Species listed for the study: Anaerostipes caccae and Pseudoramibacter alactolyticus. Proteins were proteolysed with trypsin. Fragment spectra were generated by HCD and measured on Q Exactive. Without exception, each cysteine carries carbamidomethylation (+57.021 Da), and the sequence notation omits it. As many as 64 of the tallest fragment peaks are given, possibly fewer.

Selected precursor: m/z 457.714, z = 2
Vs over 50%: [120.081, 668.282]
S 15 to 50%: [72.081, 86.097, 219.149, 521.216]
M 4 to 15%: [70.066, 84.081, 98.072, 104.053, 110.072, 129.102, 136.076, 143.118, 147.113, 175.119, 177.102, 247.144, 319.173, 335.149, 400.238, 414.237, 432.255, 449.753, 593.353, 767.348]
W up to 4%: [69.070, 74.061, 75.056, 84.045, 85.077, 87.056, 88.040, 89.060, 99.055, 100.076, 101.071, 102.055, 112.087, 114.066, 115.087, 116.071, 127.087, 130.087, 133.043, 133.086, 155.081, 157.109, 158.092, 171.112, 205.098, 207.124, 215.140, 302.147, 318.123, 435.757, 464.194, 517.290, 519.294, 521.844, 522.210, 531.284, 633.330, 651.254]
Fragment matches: 175.119 y1 +R; 335.149 y2 +C; 464.194 y3 +E; 521.216 y4 +G; 668.282 y5 +F; 767.348 y6 +V; 247.144 b2 +FV; 157.109 y1-H2O; 158.092 y1-NH3; 318.123 y2-NH3; 651.254 y5-NH3; 219.149 a2; 177.102 internal FG-CO; 205.098 internal FG; 72.081 imm V; 84.045 imm E-H2O; 102.055 imm E; 112.087 imm R-NH3; 120.081 imm F; 133.043 imm C(cam)
Best match: FVFGECR
Confidence: 99%
Other possibilities: none in contention
Molecular formula: C41H59N11O11S; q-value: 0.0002; Species: Anaerostipes caccae; Residues whose order the peaks leave open: none